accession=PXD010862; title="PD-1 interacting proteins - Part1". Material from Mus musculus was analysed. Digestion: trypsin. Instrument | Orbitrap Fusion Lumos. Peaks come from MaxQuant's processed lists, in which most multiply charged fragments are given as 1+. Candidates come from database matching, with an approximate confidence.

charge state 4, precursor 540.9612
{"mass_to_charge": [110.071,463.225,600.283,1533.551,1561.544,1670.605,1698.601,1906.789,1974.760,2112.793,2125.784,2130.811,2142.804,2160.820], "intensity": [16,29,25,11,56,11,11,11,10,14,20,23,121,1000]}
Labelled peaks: {"463.225": "y5", "600.283": "y6 +H", "1561.544": "b16", "1698.601": "b17 +H", "1533.551": "a16", "1670.605": "a17", "2160.820": "prec", "110.071": "imm(H)"}
Shortlist:
1. GEQHGSSSGSSSSYGQHGSGSR with a calcium ion in place of two protons (+37.947 Da); the site is not settled (prob. 40%)
Observed mass: 2159.816 Da